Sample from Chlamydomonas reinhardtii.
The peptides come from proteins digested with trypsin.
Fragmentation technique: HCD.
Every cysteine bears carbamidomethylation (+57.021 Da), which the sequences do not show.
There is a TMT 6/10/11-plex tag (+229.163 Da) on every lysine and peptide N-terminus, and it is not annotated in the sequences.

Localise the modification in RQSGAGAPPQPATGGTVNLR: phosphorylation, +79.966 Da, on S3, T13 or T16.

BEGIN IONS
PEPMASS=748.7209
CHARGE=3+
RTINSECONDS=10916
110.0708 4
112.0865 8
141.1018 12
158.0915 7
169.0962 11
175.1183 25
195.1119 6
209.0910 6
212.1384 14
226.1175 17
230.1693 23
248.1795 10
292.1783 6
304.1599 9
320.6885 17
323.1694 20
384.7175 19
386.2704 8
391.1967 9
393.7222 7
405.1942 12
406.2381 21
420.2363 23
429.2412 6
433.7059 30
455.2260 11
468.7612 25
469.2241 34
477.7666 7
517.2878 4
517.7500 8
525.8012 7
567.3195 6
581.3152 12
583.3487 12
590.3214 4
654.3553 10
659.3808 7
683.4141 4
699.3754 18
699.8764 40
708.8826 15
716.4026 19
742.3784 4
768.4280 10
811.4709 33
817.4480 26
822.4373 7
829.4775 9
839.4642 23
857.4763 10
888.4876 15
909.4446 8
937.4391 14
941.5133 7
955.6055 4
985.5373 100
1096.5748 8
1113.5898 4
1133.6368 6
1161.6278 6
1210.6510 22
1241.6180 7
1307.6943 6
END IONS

Looking at b6 2+ at 433.7059, b7 2+ at 469.2241 and y10 at 985.5373, the match is with S3, not with T13. The ion evidence from b6 2+ at 433.7059, b7 2+ at 469.2241 and y10 at 985.5373 matches a modified S3 and not a modification on T16. The site is S3, that is, RQS[Phospho]GAGAPPQPATGGTVNLR.

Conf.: 99%
Matched peaks:
112.0865: imm R-NH3
141.1018: internal AP-CO
158.0915: y1-NH3
169.0962: internal AP
175.1183: y1
195.1119: internal PP
226.1175: internal PQ
230.1693: whole tag
292.1783: b3-H3PO4 2+
320.6885: b4-H3PO4 2+
323.1694: internal PPQ
384.7175: b6-H3PO4 2+
386.2704: b1
405.1942: b5 2+
420.2363: b7-H3PO4 2+
433.7059: b6 2+
468.7612: b8-H3PO4 2+
469.2241: b7 2+
517.2878: b9-H3PO4 2+
517.7500: b8 2+
581.3152: b10-H3PO4 2+
583.3487: b3-H3PO4
654.3553: y13 2+
659.3808: y6
699.3754: y7-NH3
716.4026: y7
768.4280: b6-H3PO4
817.4480: y8
839.4642: b7-H3PO4
888.4876: y9
909.4446: a7
937.4391: b7
985.5373: y10
1096.5748: y11-NH3
1113.5898: y11
1161.6278: b10-H3PO4
1210.6510: y12
1307.6943: y13